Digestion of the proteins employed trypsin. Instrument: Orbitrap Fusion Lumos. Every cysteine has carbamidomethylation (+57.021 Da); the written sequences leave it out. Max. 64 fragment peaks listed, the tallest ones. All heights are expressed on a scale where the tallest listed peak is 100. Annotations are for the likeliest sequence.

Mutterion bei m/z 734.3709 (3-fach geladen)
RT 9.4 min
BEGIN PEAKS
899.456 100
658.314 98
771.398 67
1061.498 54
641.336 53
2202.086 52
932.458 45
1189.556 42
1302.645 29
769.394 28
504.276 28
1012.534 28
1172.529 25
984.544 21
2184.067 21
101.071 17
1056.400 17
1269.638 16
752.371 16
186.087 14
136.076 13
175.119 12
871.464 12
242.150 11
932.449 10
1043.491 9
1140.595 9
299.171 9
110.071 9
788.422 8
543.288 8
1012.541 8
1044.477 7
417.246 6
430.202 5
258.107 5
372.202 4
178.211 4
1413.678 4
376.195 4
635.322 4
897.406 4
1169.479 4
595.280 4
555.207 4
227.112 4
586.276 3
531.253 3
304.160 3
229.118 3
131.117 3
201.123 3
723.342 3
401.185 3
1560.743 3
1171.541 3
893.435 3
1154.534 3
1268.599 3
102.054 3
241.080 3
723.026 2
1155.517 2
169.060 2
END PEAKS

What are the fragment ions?
101.071 [imm. Q] | 102.054 [imm. E] | 110.071 [imm. H] | 136.076 [imm. Y] | 175.119 [y1] | 201.123 [SL internal] | 227.112 [b2-NH3] | 229.118 [LD internal] | 242.150 [LQ internal] | 258.107 [QE internal] | 304.160 [y2] | 376.195 [y6-H2O^2] | 417.246 [y3] | 430.202 [b4] | 504.276 [y4] | 531.253 [y8^2] | 543.288 [b5] | 586.276 [y9-H2O^2] | 595.280 [y9^2] | 635.322 [b11^2] | 641.336 [y5] | 658.314 [b6] | 752.371 [y6-NH3] | 769.394 [y6] | 771.398 [b7] | 871.464 [a8] | 899.456 [b8] | 932.458 [y7] | 984.544 [a9] | 1012.541 [b9] | 1043.491 [y8-H2O] | 1044.477 [y8-NH3] | 1061.498 [y8] | 1140.595 [b10] | 1171.541 [y9-H2O] | 1172.529 [y9-NH3] | 1189.556 [y9] | 1269.638 [b11] | 1302.645 [y10] | 1413.678 [y11-NH3]

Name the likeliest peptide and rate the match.
SRGELDLQLQEYQHSLER
Confidence: very strong, 99%

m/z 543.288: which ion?
The peak at m/z 543.288 is the ion b5, which here means the first 5 residues (SRGEL), charge 1+.

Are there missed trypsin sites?
Total missed: 1 (after R2).

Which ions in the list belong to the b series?
b4, b5, b6, b7, b8, b9, b10 and b11.

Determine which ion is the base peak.
The peak at m/z 899.456 comes from b8, that is, the first 8 residues (SRGELDLQ), charge 1+.